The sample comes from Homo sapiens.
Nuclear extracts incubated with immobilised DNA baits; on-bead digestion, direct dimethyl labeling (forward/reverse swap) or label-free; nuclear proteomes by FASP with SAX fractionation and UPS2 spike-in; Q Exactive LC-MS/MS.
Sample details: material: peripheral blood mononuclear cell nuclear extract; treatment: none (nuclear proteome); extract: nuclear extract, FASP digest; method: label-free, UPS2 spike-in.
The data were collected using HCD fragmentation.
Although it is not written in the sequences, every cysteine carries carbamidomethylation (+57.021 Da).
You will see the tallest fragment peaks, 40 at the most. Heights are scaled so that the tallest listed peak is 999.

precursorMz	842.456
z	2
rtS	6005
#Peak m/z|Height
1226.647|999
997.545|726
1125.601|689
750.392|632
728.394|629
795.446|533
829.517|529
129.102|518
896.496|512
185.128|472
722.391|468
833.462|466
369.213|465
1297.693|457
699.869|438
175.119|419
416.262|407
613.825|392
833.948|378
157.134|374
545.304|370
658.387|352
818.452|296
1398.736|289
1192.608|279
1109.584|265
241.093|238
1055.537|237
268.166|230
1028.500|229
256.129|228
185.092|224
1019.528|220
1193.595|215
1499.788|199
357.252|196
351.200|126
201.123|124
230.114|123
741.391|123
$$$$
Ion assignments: 157.134 is a2, 175.119 is y1, 185.128 is b2, 230.114 is internal TQ, 268.166 is b3-18, 369.213 is b4-18, 416.262 is y3, 545.304 is y4, 613.825 is y10(2+), 658.387 is y5, 699.869 is y12(2+), 741.391 is y13-18(2+), 750.392 is y13(2+), 795.446 is y6, 833.948 is parent-17(2+), 896.496 is y7, 997.545 is y8, 1125.601 is y9, 1226.647 is y10, 1297.693 is y11, 1398.736 is y12, 1499.788 is y13
Peptide candidates:
1) ALTTATQTTHLELQR [99%]
Modifications: none; Formula: C71H122N22O25; Calculated mass: 1682.8951 Da; Matched intensity: 64%; Cleavages seen: 12 of 14; Species: Homo sapiens